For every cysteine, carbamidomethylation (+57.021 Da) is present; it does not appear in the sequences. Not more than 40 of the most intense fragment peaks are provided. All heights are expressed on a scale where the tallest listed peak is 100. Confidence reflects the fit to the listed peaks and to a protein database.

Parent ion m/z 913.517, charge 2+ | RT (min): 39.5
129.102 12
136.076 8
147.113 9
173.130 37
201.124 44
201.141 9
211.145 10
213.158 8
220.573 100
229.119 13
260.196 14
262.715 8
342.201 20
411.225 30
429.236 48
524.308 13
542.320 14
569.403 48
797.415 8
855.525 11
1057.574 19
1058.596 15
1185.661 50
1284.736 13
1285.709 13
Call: SIIDLVGASDGTQPLVLK
Assignment confidence: high
Close rivals: none found
Modifications: none | Theoretical neutral mass: 1825.0197 Da | Intensity explained: 72% | Bond coverage: 9 of 17 | Measured neutral mass: 1825.019 Da | Residues whose order the peaks leave open: S1-I2, I3-D4, G7-A8, S9-D10, G11-Q13, P14-V16
Labelled peaks: 147.113 is y1+ | 260.196 is y2+ | 569.403 is y5+ | 855.525 is y8+ | 1057.574 is y10+ | 1185.661 is y12+ | 1284.736 is y13+ | 201.124 is b2+ | 429.236 is b4+ | 542.320 is b5+ | 129.102 is y1-H2O+ | 411.225 is b4-H2O+ | 524.308 is b5-H2O+ | 173.130 is a2+ | 211.145 is int(PL) | 213.158 is int(LV) | 229.119 is int(ID) | 342.201 is int(IID)

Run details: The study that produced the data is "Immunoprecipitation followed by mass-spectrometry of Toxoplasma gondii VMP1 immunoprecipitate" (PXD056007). Origin (species): Toxoplasma gondii RH. Sample conditions: strain: RH TIR1; material: tachyzoites grown in human foreskin fibroblasts; genotype: parental (RHTIR1); treatment: no auxin (IAA); time: 48 h post-infection; extract: anti-HA immunoprecipitate. Digestion of the proteins employed trypsin. Measured on Q Exactive HF (HCD).